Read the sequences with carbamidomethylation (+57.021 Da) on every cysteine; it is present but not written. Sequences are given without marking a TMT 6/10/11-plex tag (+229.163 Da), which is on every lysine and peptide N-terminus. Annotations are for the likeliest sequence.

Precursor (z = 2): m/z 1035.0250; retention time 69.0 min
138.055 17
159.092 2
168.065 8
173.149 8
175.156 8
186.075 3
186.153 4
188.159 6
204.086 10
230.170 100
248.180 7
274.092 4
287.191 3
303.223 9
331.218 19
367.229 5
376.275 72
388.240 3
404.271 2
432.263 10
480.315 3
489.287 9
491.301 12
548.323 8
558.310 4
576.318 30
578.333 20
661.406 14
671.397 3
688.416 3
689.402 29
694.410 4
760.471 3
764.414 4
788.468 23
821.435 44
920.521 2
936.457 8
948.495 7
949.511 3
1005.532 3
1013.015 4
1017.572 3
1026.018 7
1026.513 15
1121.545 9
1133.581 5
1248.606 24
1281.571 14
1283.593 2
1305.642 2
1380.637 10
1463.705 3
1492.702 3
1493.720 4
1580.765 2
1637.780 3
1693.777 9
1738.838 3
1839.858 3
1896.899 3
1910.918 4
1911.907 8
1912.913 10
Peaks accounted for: cleaved tag 230.170; y1 376.275; y5 821.435; b4 576.318; b5 689.402; b10 1248.606; b6 788.468; y3 578.333; b1 331.218; prec-NH3 2+ 1026.513; y9 1281.571; a5 661.406; y2 491.301; b2 432.263; y10 1380.637; b3 489.287; y8 1121.545; b14 1693.777; a1 303.223; y6 936.457; a4 548.323; prec-H2O 2+ 1026.018; b7 948.495; b9 1133.581; y4 764.414; y11 1493.720; b4-H2O 558.310; b5-H2O 671.397; y13 1637.780; a6 760.471; y14 1738.838; b8 1005.532; a2 404.271; y12 1580.765; b11 1305.642; imm. W 159.092
Top hit: TTGSIVCGQDGWSDK - near certain
Modified residues: only the fixed ones | Elemental formula: C82[13C]8H143N21[15N]2O30S | Calculated mass: 2068.0301 Da | Explained intensity: 79% | Backbone bonds with an ion: 14 of 14 | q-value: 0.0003 | Protein: Complement factor H (CFH, Q28085) | Protein positions: 545-559 | Taxon: Bos taurus | Precursor neutral mass: 2068.035 Da | Residues the ladder does not order: none

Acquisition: The analysed material came from Bos taurus. Experimental condition: material: serum; time: 12-24 h after calving; mixed groups: retained placenta and physiologic puerperium samples plus pooled internal standard. The protein sample was treated with trypsin for digestion. The spectra were recorded on Q Exactive.